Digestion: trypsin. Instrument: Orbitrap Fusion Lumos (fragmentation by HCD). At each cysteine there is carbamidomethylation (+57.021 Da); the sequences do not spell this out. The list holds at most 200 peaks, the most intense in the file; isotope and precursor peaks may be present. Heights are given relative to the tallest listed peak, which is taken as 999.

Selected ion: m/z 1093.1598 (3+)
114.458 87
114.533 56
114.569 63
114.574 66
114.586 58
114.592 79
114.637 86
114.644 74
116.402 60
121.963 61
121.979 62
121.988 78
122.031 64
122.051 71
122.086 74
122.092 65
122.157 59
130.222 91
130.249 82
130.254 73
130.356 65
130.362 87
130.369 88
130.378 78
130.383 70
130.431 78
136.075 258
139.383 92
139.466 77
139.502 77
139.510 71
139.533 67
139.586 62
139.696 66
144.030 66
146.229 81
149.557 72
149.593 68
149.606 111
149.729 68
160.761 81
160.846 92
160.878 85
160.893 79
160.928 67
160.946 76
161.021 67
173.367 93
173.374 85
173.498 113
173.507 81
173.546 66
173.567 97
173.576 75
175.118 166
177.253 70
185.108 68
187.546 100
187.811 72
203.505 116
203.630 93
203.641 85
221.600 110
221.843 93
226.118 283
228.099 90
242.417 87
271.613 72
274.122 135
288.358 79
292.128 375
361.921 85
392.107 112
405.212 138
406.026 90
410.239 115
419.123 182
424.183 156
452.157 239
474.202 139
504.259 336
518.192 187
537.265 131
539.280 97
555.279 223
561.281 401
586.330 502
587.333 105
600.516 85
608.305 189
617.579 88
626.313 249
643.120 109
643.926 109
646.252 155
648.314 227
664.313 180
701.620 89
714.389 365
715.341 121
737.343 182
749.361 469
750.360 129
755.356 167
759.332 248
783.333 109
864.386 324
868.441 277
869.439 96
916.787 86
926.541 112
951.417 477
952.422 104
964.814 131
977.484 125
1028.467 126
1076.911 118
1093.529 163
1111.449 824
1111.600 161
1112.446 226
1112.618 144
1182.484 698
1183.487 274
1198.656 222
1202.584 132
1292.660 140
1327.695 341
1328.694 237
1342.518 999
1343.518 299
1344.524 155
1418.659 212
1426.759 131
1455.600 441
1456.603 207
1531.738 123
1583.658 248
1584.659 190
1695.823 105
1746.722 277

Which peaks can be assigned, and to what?
136.075 imm. Y | 175.118 y1 | 226.118 int PQ | 274.122 int LC | 292.128 int YQ | 392.107 int CAC | 405.212 int IYQ | 410.239 int PQLA | 424.183 b4-H2O | 452.157 int CYQ | 474.202 int AELC | 504.259 y4 | 537.265 b5-H2O | 539.280 int PQLAE | 555.279 b5 | 561.281 y5 | 608.305 b6-H2O | 626.313 b6 | 648.314 y6 | 737.343 b7-H2O | 749.361 y7 | 750.360 y7 M+1 | 755.356 b7 | 783.333 y14-H2O++ | 864.386 y8 | 868.441 b8 | 869.439 b8 M+1 | 951.417 y9 | 952.422 y9 M+1 | 1028.467 b9 | 1111.449 y10 | 1112.446 y10 M+1 | 1182.484 y11 | 1183.487 y11 M+1 | 1342.518 y12 | 1343.518 y12 M+1 | 1344.524 y12 M+2 | 1418.659 b12 | 1455.600 y13 | 1456.603 y13 M+1 | 1531.738 b13 | 1583.658 y14 | 1584.659 y14 M+1 | 1746.722 y15

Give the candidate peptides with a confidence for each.
* ESPQLAELCYQVIYQLCACSDTSGPTMR - 99%

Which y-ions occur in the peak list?
y1, y4, y5, y6, y7, y8, y9, y10, y11, y12, y13, y14 and y15.

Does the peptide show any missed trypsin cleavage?
Missed cleavages: none.

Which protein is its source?
Nuclear pore complex protein Nup205 (NUP205, Q92621), residues 1055 to 1082.

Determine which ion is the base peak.
It is y12 at m/z 1342.518: the last 12 residues (CACSDTSGPTMR), charge 1+.